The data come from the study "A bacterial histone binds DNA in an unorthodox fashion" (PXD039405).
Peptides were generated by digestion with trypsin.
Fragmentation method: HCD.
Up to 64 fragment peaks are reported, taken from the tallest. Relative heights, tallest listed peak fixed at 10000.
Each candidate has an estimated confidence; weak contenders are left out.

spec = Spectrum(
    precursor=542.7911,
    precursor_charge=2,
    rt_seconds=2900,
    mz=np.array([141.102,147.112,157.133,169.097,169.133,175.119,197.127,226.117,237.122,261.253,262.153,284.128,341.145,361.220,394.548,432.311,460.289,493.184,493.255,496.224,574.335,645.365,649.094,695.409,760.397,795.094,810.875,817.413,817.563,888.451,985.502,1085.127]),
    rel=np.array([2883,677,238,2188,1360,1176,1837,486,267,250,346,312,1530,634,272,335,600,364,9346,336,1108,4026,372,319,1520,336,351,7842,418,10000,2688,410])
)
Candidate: VPAGDANVVSR [0.99]
Elemental formula: C45H77N15O16; Calculated monoisotopic mass: 1083.5673 Da; Mass error: +0.3 ppm; Explained intensity: 90%; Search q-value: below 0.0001; Measured neutral mass: 1083.568 Da; Order taken from the database: none
Peak identities:
888.451: y9
493.255: y10(2+)
817.413: y8
645.365: y6
141.102: internal PA-CO
985.502: y10
169.097: internal PA
197.127: b2
341.145: internal PAGD
760.397: y7
169.133: a2
175.119: y1
574.335: y5
361.220: y3
460.289: y4
226.117: internal PAG
262.153: y2